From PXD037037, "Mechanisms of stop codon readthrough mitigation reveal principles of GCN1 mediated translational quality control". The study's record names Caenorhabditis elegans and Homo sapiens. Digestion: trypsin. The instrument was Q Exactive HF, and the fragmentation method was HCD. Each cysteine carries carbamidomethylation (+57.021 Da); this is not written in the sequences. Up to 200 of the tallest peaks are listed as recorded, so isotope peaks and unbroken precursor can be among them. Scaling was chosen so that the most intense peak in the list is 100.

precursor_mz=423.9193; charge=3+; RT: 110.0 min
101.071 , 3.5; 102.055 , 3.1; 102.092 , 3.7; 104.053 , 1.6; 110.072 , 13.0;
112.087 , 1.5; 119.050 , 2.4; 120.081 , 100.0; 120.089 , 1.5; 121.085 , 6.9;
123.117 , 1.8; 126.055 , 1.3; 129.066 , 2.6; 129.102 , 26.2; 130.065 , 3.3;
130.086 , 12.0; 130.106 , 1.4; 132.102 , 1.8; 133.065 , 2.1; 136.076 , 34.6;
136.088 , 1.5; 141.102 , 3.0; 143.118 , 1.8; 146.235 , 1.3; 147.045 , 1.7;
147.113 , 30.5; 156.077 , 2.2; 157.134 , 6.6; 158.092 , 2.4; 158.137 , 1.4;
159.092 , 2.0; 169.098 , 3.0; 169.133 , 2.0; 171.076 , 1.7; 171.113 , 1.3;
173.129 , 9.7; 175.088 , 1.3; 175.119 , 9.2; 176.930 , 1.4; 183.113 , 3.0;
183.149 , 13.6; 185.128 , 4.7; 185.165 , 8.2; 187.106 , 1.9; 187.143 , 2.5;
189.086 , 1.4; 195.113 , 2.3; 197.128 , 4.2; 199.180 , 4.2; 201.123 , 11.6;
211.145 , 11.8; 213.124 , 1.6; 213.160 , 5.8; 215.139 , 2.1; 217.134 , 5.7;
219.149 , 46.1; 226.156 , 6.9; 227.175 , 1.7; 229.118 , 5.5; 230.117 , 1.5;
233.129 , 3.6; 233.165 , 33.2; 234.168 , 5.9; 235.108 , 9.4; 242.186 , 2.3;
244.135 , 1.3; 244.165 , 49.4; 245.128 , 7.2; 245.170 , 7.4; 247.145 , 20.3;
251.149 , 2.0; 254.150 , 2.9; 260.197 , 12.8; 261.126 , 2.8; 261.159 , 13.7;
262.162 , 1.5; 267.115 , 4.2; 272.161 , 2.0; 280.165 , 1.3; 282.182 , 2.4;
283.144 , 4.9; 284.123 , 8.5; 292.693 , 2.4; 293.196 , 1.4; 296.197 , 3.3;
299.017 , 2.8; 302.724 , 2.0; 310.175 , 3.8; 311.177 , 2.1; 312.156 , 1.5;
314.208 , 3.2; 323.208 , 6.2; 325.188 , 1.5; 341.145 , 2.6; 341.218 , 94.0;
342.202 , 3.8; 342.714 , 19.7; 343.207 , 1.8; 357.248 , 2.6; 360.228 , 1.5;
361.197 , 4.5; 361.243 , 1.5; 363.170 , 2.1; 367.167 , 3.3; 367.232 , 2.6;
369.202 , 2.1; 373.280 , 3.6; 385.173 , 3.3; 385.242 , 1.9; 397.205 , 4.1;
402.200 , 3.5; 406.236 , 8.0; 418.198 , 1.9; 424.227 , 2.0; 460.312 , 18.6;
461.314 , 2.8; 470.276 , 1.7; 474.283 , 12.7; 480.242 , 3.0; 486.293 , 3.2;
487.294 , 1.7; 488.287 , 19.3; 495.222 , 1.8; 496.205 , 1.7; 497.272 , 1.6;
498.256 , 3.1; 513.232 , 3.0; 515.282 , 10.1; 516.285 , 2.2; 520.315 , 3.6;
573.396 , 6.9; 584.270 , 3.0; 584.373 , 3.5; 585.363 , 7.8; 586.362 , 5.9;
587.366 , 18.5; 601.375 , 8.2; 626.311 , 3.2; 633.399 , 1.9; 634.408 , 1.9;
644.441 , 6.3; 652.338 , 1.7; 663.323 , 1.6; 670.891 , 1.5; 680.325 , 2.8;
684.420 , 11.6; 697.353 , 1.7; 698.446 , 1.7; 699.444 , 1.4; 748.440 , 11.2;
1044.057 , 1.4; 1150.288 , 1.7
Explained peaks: y1 at 147.113, y2 at 260.197, y3 at 373.280, y3^2 at 187.143, y4 at 460.312, y5 at 573.396, y6 at 644.441, b2 at 211.145, b3 at 282.182, b4 at 397.205, b5 at 498.256, b6 at 626.311, b7 at 697.353, y1-H2O at 129.102, y1-NH3 at 130.086, y2-H2O at 242.186, y6-NH3^2 at 314.208, b5-H2O at 480.242, b7-NH3 at 680.325, a2 at 183.149, Imm-Q at 101.071, y1-H2O M+1 at 130.106, y4 M+1 at 461.314
Sequences that fit:
1. IPADTQAISLIK [90%]
PTMs: none | Monoisotopic mass: 1268.7340 Da | Mass error: +1.6 ppm | Intensity explained: 17% | Bond coverage: 10 of 11 | Protein match: Probable glycerol-3-phosphate dehydrogenase 2 (gpdh-2, P34517) | Position in protein: 142-153 | Precursor neutral mass: 1268.736 Da | Order not fixed by the main ion series: I1-P2